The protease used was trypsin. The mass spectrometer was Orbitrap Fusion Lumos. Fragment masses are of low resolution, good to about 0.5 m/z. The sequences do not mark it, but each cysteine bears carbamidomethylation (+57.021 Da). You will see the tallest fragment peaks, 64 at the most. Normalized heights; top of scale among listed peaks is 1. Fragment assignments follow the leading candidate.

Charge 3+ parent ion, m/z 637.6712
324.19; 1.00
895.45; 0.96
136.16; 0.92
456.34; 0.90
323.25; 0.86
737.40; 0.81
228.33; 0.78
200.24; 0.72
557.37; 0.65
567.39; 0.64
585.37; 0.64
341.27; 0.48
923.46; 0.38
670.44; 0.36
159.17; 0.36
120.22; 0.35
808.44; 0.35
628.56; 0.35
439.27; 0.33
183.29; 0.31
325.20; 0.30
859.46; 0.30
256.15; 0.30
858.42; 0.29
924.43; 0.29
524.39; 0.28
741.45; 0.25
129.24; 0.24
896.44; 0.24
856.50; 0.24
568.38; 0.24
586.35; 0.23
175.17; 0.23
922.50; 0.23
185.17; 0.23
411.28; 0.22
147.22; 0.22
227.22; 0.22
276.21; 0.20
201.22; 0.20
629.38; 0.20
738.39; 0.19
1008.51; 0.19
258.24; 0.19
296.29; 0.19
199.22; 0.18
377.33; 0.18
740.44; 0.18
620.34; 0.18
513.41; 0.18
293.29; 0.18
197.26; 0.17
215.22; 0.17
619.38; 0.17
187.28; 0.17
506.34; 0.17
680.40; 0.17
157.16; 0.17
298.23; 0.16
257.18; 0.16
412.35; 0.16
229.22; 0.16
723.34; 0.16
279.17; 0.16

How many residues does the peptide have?
Its length is 16 residues.

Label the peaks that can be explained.
175.17 = y1; 456.34 = y4; 557.37 = y5; 279.17 = y5^2; 670.44 = y6; 741.45 = y7; 856.50 = y8; 628.56 = b5; 157.16 = y1-18; 341.27 = y3-18; 296.29 = b3-18; 136.16 = immonium Y; 159.17 = immonium W

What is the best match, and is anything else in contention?
LSLWQTYYDALTPLAR
Reliability: 0.99
Also possible: none found